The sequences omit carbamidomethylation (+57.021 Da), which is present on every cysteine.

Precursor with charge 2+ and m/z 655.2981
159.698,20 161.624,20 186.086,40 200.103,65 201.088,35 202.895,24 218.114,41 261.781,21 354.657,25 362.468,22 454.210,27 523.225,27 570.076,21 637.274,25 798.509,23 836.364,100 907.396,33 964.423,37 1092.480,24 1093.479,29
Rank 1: HADQANAQAGQQA (near certain)
Molecular formula: C51H80N20O21 | Monoisotopic mass: 1308.5807 Da | Precursor mass error: +0.7 ppm | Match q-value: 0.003 | Specificity: one end was not made by the enzyme | Order taken from the database: H1-A5, Q12-A13
Identified fragments: y2 (218.114), b5 (523.225), b6 (637.274), b7(2+) (354.657), b8 (836.364), b9 (907.396), b10 (964.423), b11 (1092.480), y2-18 (200.103), y2-17 (201.088), AN internal (186.086), b11 M+1 (1093.479)

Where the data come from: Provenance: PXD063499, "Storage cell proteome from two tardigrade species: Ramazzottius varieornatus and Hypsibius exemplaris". Species listed for the study: Ramazzottius varieornatus and Hypsibius exemplaris. Sample conditions: material: storage cells; treatment: starved 48 h. Digestion of the proteins employed trypsin. Fragmentation: HCD; instrument: Orbitrap Exploris 480.